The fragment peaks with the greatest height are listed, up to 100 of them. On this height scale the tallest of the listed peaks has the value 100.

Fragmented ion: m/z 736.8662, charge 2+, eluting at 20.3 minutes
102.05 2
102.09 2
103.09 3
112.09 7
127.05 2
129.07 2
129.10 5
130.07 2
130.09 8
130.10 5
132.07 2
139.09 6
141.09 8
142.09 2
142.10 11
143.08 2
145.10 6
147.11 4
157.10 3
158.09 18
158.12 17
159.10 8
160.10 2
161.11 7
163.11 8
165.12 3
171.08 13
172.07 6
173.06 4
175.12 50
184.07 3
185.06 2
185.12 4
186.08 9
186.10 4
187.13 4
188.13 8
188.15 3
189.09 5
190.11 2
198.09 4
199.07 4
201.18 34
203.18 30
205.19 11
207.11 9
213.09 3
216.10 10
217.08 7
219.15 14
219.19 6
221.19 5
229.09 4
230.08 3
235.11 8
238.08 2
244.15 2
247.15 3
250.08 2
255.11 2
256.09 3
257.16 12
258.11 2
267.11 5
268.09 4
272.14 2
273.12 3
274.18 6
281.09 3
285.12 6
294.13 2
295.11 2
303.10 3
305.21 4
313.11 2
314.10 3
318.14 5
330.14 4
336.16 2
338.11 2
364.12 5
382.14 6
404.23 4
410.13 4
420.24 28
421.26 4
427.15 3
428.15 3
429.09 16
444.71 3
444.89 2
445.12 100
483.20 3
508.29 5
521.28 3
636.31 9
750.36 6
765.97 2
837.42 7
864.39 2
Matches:
- [iTRAQ8plex]-DTDGGNTSFVR	99%
Mods: an iTRAQ 8-plex tag on the N-terminus | Calculated mass: 1471.7210 Da | Intensity explained: 25% | Protein match: Apoptotic protease-activating factor 1 (Apaf1, Q9EPV5) | Protein positions: 101-111 | Precursor neutral mass: 1471.718 Da
Identified fragments: [(112.09, "R-NH3 immonium"), (158.09, "y1-NH3"), (175.12, "y1"), (229.09, "int(GGN)"), (230.08, "int(DGG)"), (255.11, "int(GNT-H2O)"), (257.16, "y2-NH3"), (273.12, "int(GNT)"), (274.18, "y2"), (305.21, "whole tag"), (330.14, "int(GGNT)"), (404.23, "y3-NH3"), (420.24, "b1"), (421.26, "y3"), (508.29, "y4"), (521.28, "b2"), (636.31, "b3"), (750.36, "b5"), (837.42, "y8"), (864.39, "b6")]

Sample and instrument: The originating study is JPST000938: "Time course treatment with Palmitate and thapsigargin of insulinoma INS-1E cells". Organism(s): Rattus rattus. Experimental condition: material: INS-1E insulinoma cells; strain: INS-1E. enzyme=trypsin. Mass spectrometer LTQ Orbitrap Velos, fragmentation HCD.